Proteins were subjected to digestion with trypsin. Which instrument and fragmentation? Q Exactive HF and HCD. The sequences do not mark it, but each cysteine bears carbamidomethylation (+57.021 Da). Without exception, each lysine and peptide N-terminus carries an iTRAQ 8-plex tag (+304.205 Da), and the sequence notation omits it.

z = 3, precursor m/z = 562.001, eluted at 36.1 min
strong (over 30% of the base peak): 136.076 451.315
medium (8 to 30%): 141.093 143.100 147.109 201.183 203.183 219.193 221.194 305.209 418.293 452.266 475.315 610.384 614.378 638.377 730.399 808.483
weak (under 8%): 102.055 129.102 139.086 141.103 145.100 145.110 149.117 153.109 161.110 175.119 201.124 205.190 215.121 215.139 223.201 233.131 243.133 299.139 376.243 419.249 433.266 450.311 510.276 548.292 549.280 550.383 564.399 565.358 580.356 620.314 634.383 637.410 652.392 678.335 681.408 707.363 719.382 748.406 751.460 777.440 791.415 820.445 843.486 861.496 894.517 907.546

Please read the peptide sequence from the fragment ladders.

The uncharged mass of the precursor at m/z 562.001 (3+) is 1682.981 Da.

Starting from water plus a proton (19.018), the y series reads from the C-terminus:
y1 451.315: +432.297 = K(+304.21)
y2 614.378: +163.063 = Y
y3 777.440: +163.062 = Y
MH+ minus the last y ion: 906.55 = a gap, not read here

The b ladder begins at 1.007 (a proton) and is read from the N-terminus:
b1 418.293: +417.286 = L/I with the terminal +304.21
b2 475.315: +57.022 = G
b3 638.377: +163.062 = Y
b4 751.460: +113.083 = L/I
b5 808.483: +57.023 = G
b6 907.546: +99.063 = V
From the last b ion to the whole peptide (MH+ - H2O): 758.43 = a gap, not read here

The peptide assignment is LGYLGVYYK, for which the calculated mass is 1682.986 Da. Telling L from I takes more than these masses.

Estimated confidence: very strong, 99%
Assignments:
ion	m/z
y1	451.315
y2	614.378
y3	777.440
b1	418.293
b2	475.315
b3	638.377
b4	751.460
b5	808.483
b6	907.546
a3	610.384
imm. Y	136.076
intact tag	305.209